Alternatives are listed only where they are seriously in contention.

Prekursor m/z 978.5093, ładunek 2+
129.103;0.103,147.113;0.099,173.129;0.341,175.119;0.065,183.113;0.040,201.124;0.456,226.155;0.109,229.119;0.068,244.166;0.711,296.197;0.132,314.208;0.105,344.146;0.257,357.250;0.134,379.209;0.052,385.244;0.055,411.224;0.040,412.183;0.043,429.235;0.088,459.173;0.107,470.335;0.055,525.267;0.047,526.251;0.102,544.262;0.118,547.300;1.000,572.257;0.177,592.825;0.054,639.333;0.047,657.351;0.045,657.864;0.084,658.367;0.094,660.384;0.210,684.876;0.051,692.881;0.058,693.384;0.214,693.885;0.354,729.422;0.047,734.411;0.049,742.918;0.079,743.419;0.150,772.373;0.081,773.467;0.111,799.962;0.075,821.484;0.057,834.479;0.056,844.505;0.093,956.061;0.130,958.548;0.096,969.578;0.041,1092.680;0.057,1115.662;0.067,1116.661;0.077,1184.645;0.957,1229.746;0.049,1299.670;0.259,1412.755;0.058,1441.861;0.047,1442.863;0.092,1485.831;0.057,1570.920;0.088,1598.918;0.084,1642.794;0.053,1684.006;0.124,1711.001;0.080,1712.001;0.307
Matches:
1) TVLDDLDPENALLPAGFR (firm)
Elemental formula: C87H138N22O29
Calculated monoisotopic mass: 1955.0000 Da
Mass error: +2.1 ppm
Matched intensity: 55%
Cleavages seen: 13 of 17
Protein match: Tropomodulin-3 (TMOD3, Q9NYL9)
Neutral mass: 1955.004 Da
Peak assignments:
ion	m/z
a2	173.129
y1	175.119
b2-H2O	183.113
b2	201.124
internal LD	229.119
b3-H2O	296.197
b3	314.208
internal LDD	344.146
y3	379.209
b4-H2O	411.224
internal PENA	412.183
b4	429.235
internal DDLD	459.173
internal PENAL	525.267
b5-H2O	526.251
b5	544.262
y5	547.300
y11 2+	592.825
b6-H2O	639.333
b6	657.351
y6	660.384
b7	772.373
y7	773.467
y8	844.505
y9	958.548
y11	1184.645
y12	1299.670
y13	1412.755
y15	1642.794

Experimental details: The sample originates from Homo sapiens. The experiment used HCD for fragmentation.